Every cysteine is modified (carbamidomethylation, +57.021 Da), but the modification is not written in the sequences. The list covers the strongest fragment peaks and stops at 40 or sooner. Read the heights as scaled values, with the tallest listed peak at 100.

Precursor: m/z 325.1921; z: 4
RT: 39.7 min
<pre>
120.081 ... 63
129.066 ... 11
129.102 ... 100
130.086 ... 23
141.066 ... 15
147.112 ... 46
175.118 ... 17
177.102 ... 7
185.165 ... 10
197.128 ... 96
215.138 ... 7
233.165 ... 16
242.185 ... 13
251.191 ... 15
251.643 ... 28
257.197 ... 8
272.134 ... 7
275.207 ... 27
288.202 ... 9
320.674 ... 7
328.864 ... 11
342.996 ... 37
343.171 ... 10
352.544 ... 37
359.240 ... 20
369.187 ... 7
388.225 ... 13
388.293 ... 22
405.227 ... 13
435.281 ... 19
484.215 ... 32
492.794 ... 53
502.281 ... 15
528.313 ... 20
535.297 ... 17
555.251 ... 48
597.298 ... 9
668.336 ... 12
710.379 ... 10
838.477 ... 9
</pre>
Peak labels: 129.10 (y1-H2O), 130.09 (y1-NH3), 147.11 (y1), 215.14 (a2), 251.19 (y4++), 257.20 (y2-H2O), 275.21 (y2), 328.86 (y8+++), 343.17 (int ADR), 352.54 (y9+++), 369.19 (int DRP), 388.29 (y3), 435.28 (y7++), 484.22 (int DRPD), 492.79 (y8++), 528.31 (y9++)
Possible peptides:
1) ELADRPDILKK | 0.99
Modified residues: none
Chemical formula: C57H100N16O18
Calculated mass: 1296.7402 Da
Precursor error: -0.7 ppm
Explained intensity: 46%
Bond coverage: 7 of 10
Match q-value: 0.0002
Protein match: Cytochrome P450 (AXG93_3218s1280, A0A176WJC2)
Residues: 337-347
Protein's organism: Marchantia polymorpha
Neutral mass: 1296.739 Da
Order not fixed by the main ion series: E1-L2, R5-D7

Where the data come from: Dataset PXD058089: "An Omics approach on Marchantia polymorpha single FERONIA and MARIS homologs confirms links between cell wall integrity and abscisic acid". Sample: Marchantia polymorpha. Experimental condition: run type: fraction series; material: thallus with rhizoids; pooled conditions: Tak-1, Tak-2, Mpfer-1, Mpmri-1; extract: strong cation exchange fractionation; fraction: SCX fraction 8. The digesting enzyme was trypsin. Tandem mass spectra were obtained on Q Exactive Plus by means of HCD fragmentation.